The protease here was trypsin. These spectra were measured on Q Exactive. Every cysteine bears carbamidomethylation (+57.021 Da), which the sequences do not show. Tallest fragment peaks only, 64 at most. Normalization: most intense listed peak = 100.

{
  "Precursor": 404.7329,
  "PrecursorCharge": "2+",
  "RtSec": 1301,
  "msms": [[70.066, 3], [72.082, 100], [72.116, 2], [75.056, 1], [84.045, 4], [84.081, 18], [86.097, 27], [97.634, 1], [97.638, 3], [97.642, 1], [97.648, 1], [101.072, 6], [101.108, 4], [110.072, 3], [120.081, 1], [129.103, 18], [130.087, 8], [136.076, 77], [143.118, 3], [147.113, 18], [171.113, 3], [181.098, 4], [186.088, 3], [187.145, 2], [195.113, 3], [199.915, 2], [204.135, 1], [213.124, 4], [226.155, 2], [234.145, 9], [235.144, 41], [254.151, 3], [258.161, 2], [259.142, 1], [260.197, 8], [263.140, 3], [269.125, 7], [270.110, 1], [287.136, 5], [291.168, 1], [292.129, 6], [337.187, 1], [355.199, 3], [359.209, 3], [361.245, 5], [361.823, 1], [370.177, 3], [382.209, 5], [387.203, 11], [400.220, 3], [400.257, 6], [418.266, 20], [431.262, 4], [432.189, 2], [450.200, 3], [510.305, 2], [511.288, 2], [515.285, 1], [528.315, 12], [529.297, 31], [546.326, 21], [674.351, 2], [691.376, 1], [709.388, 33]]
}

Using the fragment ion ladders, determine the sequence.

The precursor at m/z 404.7329 with charge 2+ has a neutral mass of 807.451 Da.

Beginning at water plus a proton (19.018), read the y ions from the C-terminus:
y1 147.113: +128.095 = K
y2 260.197: +113.084 = L/I
y3 361.245: +101.048 = T
y4 418.266: +57.021 = G
y5 546.326: +128.060 = Q
y6 709.388: +163.062 = Y
Step from the final y ion to the whole peptide (MH+): 99.07 = V

Assigned peptide VYQGTLK, theoretical mass 807.449 Da. The mass differences alone cannot distinguish L from I.

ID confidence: firm
Peak labels:
72.082: imm. V
84.045: imm. Q-17
84.081: imm. K-17
86.097: imm. L/I
101.072: imm. Q
101.108: imm. K
129.103: y1-18
130.087: y1-17
136.076: imm. Y
147.113: y1
186.088: int. QG
235.144: a2
260.197: y2
263.140: b2
269.125: int. QGT-18
287.136: int. QGT
292.129: int. YQ
355.199: y6^2
361.245: y3
400.220: int. QGTL
400.257: y4-18
418.266: y4
450.200: int. YQGT
528.315: y5-18
529.297: y5-17
546.326: y5
691.376: y6-18
709.388: y6